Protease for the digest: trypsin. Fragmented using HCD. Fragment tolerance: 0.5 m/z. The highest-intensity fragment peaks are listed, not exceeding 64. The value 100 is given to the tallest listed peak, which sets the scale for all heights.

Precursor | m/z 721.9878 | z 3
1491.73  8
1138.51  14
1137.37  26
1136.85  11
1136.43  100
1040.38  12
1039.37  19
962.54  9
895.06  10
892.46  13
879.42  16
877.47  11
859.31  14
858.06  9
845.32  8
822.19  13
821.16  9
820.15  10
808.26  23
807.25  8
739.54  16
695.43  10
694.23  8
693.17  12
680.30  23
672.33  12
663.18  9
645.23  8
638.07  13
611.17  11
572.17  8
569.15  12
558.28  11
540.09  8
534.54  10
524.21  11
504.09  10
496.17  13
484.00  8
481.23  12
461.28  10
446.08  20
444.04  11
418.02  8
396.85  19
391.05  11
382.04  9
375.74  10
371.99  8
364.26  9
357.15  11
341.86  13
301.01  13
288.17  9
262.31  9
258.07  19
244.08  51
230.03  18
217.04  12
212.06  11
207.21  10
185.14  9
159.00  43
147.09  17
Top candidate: AASFFSASC(cam)VPC(cam)ADQSSFPK
Estimated confidence: very high, 99%
Modifications: carbamidomethylation on C9 and carbamidomethylation on C12
Elemental formula: C94H138N24O31S2
Error: +0.7 ppm
Explained intensity: 36%
Bonds covered: 11 of 19
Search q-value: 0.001
Specificity: one end was not made by the enzyme
Order taken from the database: A1-S3, A7-V10, Q15-S17
Assigned peaks:
147.09  y1
212.06  b3-18
230.03  b3
244.08  y2
391.05  y3
496.17  a5
524.21  b5
569.15  y10^2
611.17  b6
693.17  y6
808.26  y7
879.42  y8
1039.37  y9
1040.38  y9 M+1
1136.43  y10